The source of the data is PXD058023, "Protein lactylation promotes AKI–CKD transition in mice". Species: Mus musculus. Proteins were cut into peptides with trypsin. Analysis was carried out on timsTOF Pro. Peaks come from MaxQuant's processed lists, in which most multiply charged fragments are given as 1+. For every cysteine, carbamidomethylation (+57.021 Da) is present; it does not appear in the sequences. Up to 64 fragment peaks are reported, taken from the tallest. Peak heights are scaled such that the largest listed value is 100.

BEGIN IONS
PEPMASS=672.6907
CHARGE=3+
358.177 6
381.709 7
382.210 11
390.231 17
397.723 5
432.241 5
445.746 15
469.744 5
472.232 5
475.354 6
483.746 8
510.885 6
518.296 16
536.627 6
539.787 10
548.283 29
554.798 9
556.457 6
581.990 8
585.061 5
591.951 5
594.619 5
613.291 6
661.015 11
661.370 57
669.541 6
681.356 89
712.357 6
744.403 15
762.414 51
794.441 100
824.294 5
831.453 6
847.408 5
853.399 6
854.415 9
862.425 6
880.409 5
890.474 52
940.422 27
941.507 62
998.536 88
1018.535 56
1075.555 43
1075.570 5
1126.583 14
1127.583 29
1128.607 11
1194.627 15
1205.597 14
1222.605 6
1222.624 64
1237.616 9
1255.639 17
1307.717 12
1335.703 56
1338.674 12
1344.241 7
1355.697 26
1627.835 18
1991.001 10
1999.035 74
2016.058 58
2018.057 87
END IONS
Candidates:
1. REYVLTQQGFIYQGSVK (high)
Modifications: none | Monoisotopic mass: 2015.0476 Da | Matched intensity: 68% | Bond coverage: 10 of 16 | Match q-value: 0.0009 | Protein match: Protein-glutamine gamma-glutamyltransferase 2 (Tgm2, P21981) | Protein's organism: Mus musculus | Neutral mass: 2015.050 Da | Order not shown by the fragments: R1-V4, G14-K17
Labelled peaks: y7+ (794.441); y6+ (681.356); y9+ (998.536); b10+ (1222.624); y8+ (941.507); p+ (2016.058); b5+ (661.370); b11+ (1335.703); b8+ (1018.535); b7+ (890.474); b6+ (762.414); b9+ (1075.555); b4+ (548.283); y12+ (1355.697); y4+ (390.231); y5+ (518.296); b6-H2O+ (744.403); a10+ (1194.627); b7++ (445.746); y10+ (1126.583); b10-NH3+ (1205.597); a11+ (1307.717); y12-NH3+ (1338.674); y10-H2O++ (554.798); y11-NH3+ (1237.616); b6++ (381.709); y7++ (397.723)